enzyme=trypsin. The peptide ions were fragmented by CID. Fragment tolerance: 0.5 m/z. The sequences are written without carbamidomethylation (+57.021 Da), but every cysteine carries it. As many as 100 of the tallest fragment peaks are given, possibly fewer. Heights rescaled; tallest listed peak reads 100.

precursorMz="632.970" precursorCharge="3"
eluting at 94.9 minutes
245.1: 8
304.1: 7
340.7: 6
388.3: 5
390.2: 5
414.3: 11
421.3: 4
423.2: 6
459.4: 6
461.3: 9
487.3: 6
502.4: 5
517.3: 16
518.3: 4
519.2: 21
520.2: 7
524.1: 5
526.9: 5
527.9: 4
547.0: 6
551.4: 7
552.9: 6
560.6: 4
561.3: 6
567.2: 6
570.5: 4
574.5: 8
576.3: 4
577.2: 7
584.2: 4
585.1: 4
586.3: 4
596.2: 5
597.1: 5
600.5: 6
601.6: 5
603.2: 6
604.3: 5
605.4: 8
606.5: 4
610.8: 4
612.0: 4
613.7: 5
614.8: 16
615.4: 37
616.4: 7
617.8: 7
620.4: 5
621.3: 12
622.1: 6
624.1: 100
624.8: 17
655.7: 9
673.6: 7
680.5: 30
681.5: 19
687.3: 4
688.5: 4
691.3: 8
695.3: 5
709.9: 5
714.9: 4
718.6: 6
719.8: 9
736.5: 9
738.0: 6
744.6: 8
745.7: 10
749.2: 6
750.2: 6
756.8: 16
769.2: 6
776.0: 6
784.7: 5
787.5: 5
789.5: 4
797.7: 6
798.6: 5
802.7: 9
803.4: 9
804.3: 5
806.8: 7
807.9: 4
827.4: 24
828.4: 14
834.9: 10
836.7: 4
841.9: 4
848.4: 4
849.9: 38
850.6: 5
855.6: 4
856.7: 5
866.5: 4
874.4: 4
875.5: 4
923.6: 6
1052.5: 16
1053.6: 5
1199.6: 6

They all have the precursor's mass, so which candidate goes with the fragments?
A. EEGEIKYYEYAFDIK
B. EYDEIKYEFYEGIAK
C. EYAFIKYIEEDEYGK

Candidate B, EYDEIKYEFYEGIAK.

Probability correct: 99%
Ion assignments: {"y4": 388.3, "y7^2": 414.3, "y5": 517.3, "y5 isotope": 518.3, "b4-H2O": 519.2, "b4-H2O isotope": 520.2, "y10-H2O^2": 615.4, "y10^2": 624.1, "y6": 680.5, "y12-H2O^2": 736.5, "y12^2": 745.7, "y13^2": 802.7, "y7": 827.4, "y7 isotope": 828.4, "b8-H2O": 1052.5, "b8-H2O isotope": 1053.6}